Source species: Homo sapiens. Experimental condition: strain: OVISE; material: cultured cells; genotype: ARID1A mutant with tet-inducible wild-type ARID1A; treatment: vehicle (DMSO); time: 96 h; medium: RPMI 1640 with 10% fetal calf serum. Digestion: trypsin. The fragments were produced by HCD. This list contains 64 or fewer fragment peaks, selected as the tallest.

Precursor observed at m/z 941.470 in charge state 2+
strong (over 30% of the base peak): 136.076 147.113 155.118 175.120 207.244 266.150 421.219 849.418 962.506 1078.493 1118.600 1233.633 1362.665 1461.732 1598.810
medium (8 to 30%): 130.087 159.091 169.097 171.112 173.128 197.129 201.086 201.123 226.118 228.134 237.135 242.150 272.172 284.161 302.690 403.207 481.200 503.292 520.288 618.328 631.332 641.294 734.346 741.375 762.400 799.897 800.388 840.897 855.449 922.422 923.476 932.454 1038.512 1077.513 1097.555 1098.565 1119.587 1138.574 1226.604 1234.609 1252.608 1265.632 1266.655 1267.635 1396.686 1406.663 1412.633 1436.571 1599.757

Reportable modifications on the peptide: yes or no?
The answer is yes: acetylation on the N-terminus.

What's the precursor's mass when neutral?
With 1.00728 as the proton mass, (m/z − 1.00728) × 2 = 1880.925 Da.

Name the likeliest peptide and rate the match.
1. [+42.0106]-LQHVEDGVLSMQVASAR - good

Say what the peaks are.
internal VA at 171.112 | internal LS-CO at 173.128 | y1 at 175.120 | internal LS at 201.123 | internal QV at 228.134 | internal HV at 237.135 | b2-H2O at 266.150 | b2 at 284.161 | b3-H2O at 403.207 | b3 at 421.219 | y5 at 503.292 | b4 at 520.288 | b5-H2O at 631.332 | y7 at 762.400 | y15^2+ at 799.897 | y8 at 849.418 | y9 at 962.506 | y11 at 1118.600 | y12 at 1233.633 | y13 at 1362.665 | y14 at 1461.732 | y15 at 1598.810

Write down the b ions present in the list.
b2, b3 and b4.